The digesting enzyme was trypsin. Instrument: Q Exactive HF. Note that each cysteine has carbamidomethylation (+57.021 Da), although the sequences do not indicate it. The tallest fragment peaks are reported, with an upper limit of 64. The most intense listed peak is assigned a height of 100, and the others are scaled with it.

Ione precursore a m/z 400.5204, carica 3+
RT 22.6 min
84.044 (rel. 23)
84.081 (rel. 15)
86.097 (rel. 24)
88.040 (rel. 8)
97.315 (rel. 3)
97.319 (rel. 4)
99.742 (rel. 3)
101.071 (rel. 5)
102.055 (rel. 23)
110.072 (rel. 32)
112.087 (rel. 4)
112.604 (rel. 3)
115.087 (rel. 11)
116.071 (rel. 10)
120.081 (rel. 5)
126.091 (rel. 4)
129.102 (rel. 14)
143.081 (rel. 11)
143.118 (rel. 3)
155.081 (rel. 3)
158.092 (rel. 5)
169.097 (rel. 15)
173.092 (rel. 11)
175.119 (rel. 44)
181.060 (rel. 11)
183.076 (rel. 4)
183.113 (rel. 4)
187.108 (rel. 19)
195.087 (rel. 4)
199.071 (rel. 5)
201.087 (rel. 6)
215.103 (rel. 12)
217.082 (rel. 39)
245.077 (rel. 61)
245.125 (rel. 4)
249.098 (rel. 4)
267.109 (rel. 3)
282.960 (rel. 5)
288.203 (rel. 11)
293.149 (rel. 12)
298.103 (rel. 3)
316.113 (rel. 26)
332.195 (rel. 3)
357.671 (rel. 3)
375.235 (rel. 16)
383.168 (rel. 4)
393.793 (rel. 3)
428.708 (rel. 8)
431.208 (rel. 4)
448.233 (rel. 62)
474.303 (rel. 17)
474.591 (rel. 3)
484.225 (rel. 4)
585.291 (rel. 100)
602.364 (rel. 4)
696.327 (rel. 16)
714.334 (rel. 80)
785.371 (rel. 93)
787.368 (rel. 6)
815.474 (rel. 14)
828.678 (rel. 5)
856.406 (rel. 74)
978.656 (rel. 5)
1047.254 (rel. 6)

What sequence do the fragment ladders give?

Since the precursor at m/z 400.5204 has charge 3+, its neutral mass is 1198.539 Da.

y series, reading in from the C-terminus, initial value water plus a proton (19.018):
y1 175.119: +156.101 = R
y2 288.203: +113.084 = L/I
y3 448.233: +160.030 = C(+57.02)
y4 585.291: +137.058 = H
y5 714.334: +129.043 = E
y6 785.371: +71.037 = A
y7 856.406: +71.035 = A
From the final y ion to the whole peptide (MH+): 343.14 = a gap of unknown composition

So far the sequence reads <343.14>AAEHCLR, with masses in place of the unread parts. Mass does not tell L from I, so L stands for either.

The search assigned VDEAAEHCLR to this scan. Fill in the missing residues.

343.14: VDE, 343.138 by calculation
Its calculated mass is 1198.540 Da, and the precursor gives 1198.539.

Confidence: 0.99
Peak labels:
585.29  y4+
785.37  y6+
714.33  y5+
856.41  y7+
448.23  y3+
245.08  internal DE
175.12  y1+
217.08  internal DE-CO
110.07  Imm-H
316.11  internal DEA
86.10  Imm-L/I
84.04  Imm-E-H2O
102.06  Imm-E
187.11  a2+
696.33  y5-H2O+
293.15  y4++
215.10  b2+
288.20  y2+
143.08  internal AA
173.09  internal EA-CO
115.09  internal AA-CO
88.04  Imm-D
428.71  y7++
201.09  internal EA
158.09  y1-NH3+
431.21  y3-NH3+
183.08  internal EA-H2O
484.23  y8-H2O++
112.09  Imm-R-NH3
249.10  internal EH-H2O
298.10  internal DEA-H2O
357.67  y5++
267.11  internal EH
Apparently also in the isolation window: STGHNVQVISR (3+, m/z 399.88): y3+ 375.24, b4+ 383.17, y4+ 474.30, y5+ 602.36, y7+ 815.47